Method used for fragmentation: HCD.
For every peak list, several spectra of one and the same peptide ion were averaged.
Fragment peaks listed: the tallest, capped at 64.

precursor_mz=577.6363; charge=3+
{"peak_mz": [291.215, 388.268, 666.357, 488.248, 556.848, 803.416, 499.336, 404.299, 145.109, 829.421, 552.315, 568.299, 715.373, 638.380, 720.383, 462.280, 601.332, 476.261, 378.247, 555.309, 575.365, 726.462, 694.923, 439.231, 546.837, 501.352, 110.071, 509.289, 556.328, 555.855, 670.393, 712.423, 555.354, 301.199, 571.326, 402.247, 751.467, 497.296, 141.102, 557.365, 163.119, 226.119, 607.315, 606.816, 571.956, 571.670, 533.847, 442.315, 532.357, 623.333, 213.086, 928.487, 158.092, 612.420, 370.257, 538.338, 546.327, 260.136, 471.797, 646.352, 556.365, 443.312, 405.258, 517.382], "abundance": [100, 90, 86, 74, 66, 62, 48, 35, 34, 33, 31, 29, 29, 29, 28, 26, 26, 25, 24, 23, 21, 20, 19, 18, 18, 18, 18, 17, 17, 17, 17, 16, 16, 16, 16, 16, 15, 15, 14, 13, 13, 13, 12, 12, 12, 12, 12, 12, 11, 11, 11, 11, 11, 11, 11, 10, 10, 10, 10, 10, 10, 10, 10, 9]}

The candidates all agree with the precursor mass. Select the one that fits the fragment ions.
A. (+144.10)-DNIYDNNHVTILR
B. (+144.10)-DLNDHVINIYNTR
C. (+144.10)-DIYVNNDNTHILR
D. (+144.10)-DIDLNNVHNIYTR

It's D: (+144.10)-DIDLNNVHNIYTR.

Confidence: 99%
Annotated peaks: 110.071 imm H, 145.109 tag ion, 158.092 y1-NH3, 260.136 b1, 439.231 y3, 488.248 b3, 552.315 y4, 571.956 parent-NH3³⁺, 601.332 b4, 666.357 y5, 715.373 b5, 803.416 y6, 829.421 b6, 928.487 b7